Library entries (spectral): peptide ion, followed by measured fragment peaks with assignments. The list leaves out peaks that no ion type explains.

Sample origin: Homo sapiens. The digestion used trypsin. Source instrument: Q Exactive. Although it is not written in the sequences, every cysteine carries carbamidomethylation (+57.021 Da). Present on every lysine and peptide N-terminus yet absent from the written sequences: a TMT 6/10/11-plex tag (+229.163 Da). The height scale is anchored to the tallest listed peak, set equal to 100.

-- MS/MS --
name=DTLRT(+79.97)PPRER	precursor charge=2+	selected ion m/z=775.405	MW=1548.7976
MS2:
112.086/52 imm. R-NH3, 157.108/28 y1-H2O, 175.119/100 y1, 230.169/93 intact tag
345.197/57 b1, 446.245/48 b2, 559.329/31 b3, 637.339/29 y5-NH3
654.367/55 y5, 698.406/24 b4-NH3, 715.432/22 b4, 726.416/40 precursor-H3PO4++
798.465/79 b5-H3PO4
How sure: almost certain, 99%

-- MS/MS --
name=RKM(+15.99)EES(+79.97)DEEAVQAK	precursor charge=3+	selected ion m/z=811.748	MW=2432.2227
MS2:
230.170/100 intact tag, 376.275/53 y1, 386.270/14 b1, 447.312/56 y2
558.343/16 y3-NH3, 575.370/57 y3, 674.438/21 y4, 745.476/23 y5
874.519/8 y6, 985.552/10 y7-H2O, 1003.560/20 y7, 1118.586/7 y8
1187.610/7 y9-H3PO4
How sure: almost certain, 99%

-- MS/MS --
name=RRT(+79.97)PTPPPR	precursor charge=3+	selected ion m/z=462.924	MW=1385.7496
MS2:
112.087/19 imm. R-NH3, 175.119/45 y1, 230.170/14 intact tag, 233.642/10 y4++
255.145/19 y2-NH3, 263.176/10 b2-NH3++, 271.690/14 b2++, 272.171/16 y2
313.208/41 b3-H3PO4++, 352.198/40 y3-NH3, 369.224/37 y3, 386.271/17 b1
430.263/17 precursor-H3PO4+++, 430.594/23 precursor-H3PO4+++ 13C, 449.250/33 y4-NH3, 452.241/12 b5-H2O++
466.277/100 y4, 567.327/14 y5, 646.366/14 y6-H2O, 664.377/49 y6
How sure: almost certain, 99%